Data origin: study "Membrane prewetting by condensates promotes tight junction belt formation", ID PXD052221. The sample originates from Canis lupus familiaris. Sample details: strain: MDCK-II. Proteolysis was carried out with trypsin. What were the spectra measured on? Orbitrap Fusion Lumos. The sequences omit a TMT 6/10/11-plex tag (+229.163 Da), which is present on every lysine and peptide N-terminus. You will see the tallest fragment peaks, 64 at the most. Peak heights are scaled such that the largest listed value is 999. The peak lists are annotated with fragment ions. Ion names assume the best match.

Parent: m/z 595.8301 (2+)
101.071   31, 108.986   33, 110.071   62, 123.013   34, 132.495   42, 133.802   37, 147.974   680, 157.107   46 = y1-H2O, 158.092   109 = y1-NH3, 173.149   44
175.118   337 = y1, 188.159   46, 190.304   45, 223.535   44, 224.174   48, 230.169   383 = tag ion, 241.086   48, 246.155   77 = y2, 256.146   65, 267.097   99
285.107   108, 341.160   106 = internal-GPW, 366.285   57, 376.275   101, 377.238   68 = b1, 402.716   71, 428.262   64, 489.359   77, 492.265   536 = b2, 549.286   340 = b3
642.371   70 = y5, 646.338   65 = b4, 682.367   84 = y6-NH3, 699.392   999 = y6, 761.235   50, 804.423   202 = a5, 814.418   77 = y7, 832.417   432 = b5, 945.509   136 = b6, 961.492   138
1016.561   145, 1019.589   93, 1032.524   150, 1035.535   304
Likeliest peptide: FDGPWIAR
Confidence: 99%
Theoretical neutral mass: 1189.6447 Da | Precursor mass error: +0.8 ppm | Explained intensity: 60% | Bonds covered: 7 of 7 | Protein's organism: Canis lupus | Precursor neutral mass: 1189.646 Da